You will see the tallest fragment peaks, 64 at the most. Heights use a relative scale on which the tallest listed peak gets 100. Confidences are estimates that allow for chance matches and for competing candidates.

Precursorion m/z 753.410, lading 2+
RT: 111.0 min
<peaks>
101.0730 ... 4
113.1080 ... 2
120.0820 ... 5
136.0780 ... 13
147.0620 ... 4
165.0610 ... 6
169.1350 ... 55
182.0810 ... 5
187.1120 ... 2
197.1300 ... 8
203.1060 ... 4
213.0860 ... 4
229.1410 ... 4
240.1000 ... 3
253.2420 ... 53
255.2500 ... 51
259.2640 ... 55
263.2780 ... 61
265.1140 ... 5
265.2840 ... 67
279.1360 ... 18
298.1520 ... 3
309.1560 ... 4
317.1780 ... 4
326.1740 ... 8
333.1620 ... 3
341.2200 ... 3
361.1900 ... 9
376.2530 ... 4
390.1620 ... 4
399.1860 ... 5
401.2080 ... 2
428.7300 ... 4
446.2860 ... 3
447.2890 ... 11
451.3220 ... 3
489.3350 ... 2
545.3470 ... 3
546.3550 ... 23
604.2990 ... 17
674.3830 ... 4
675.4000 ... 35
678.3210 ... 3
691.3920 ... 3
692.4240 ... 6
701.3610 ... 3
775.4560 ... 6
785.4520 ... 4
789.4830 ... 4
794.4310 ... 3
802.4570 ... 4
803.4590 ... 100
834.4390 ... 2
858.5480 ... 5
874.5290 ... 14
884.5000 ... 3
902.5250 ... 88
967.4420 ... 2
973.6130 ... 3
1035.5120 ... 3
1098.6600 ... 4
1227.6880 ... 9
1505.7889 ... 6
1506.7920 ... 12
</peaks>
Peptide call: [TMTpro]-AAVEQVPVEPY
How sure: 99%
Modifications: a TMTpro tag on the N-terminus
Theoretical neutral mass: 1504.8098 Da
Explained intensity: 41%
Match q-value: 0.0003
Measured neutral mass: 1504.805 Da
Cleavage: one end was not made by the enzyme
Order not shown by the fragments: P7-V8
Peak labels:
- 803.4590: b5
- 902.5250: b6
- 675.4000: b4
- 546.3550: b3
- 279.1360: y2
- 604.2990: y5
- 874.5290: a6
- 136.0780: Imm-Y
- 447.2890: b2
- 1227.6880: b9
- 326.1740: int(PVE)
- 182.0810: y1
- 376.2530: b1
- 390.1620: y3-H2O
- 785.4520: b5-H2O
- 1098.6600: b8

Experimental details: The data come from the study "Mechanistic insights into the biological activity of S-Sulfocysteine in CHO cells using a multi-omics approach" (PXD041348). Source organism: Cricetulus griseus. Recorded for this sample: run type: fraction series; strain: CHO-K1 GS; material: cells; extract: tryptic peptides, high pH reversed-phase fraction; fraction: fraction 1. The digest was prepared with trypsin. Instrument used: timsTOF Pro.